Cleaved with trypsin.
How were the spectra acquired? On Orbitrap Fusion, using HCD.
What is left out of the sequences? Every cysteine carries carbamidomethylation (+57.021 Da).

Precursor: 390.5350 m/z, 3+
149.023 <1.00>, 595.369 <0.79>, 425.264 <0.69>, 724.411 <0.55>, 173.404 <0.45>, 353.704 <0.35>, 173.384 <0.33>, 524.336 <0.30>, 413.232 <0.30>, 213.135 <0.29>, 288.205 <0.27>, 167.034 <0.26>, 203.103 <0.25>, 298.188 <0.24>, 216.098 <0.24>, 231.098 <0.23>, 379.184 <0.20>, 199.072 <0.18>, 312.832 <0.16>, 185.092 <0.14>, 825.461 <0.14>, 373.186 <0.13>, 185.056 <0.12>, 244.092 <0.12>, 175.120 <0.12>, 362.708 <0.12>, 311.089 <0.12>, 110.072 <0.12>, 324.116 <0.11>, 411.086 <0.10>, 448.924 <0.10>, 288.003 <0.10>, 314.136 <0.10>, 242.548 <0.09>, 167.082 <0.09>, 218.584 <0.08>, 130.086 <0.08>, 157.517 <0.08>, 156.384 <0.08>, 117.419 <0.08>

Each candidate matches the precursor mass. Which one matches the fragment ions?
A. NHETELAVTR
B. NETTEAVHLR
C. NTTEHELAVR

NETTEAVHLR, option B.

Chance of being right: 0.99
Ion assignments: 110.072 is Imm-H, 175.120 is y1, 185.092 is internal-TT-H2O, 203.103 is internal-TT, 213.135 is y3 2+, 216.098 is a2, 231.098 is internal-ET, 244.092 is b2, 288.205 is y2, 298.188 is y5 2+, 353.704 is y6-H2O 2+, 362.708 is y6 2+, 413.232 is y7 2+, 425.264 is y3, 524.336 is y4, 595.369 is y5, 724.411 is y6, 825.461 is y7